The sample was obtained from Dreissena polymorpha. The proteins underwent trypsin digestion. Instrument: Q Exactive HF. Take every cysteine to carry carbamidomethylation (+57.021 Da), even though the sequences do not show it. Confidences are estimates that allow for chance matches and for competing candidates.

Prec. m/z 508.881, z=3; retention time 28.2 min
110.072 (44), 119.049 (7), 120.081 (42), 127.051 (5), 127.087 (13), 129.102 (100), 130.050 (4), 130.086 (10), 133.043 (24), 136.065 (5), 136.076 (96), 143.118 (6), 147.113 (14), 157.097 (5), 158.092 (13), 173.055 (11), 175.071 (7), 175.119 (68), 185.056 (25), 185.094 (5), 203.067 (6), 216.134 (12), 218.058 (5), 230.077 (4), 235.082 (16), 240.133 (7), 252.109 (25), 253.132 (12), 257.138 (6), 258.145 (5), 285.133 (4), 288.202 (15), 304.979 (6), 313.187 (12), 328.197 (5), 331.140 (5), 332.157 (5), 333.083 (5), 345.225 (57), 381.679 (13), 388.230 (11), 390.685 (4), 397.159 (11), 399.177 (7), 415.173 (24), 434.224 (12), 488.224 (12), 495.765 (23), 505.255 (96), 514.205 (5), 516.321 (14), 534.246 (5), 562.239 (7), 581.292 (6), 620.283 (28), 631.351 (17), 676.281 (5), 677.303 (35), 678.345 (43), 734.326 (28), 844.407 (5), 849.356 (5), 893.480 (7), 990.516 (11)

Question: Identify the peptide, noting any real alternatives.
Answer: YNHFNDGGDCGLR
Confidence in the match: confident

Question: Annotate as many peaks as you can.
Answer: 110.072 [H immonium], 120.081 [F immonium], 133.043 [C(cam) immonium], 136.076 [Y immonium], 158.092 [y1-NH3], 173.055 [internal DG], 175.119 [y1], 218.058 [internal CG], 230.077 [internal ND], 252.109 [internal NH], 253.132 [y4 2+], 257.138 [internal HF-CO], 285.133 [internal HF], 288.202 [y2], 328.197 [y3-NH3], 345.225 [y3], 397.159 [b3-H2O], 399.177 [internal NHF], 415.173 [b3], 488.224 [y4-NH3], 505.255 [y4], 514.205 [internal HFND], 534.246 [a4], 562.239 [b4], 620.283 [y5], 676.281 [b5], 677.303 [y6], 734.326 [y7], 849.356 [y8]

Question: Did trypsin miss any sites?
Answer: There are none.

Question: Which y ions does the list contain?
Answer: y1, y2, y3, y4, y5, y6, y7 and y8.

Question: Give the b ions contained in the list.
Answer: b3, b4 and b5.

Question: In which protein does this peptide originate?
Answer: Large ribosomal subunit protein uL30 (DPMN_069956, A0A9D3Z553), residues 220 to 232.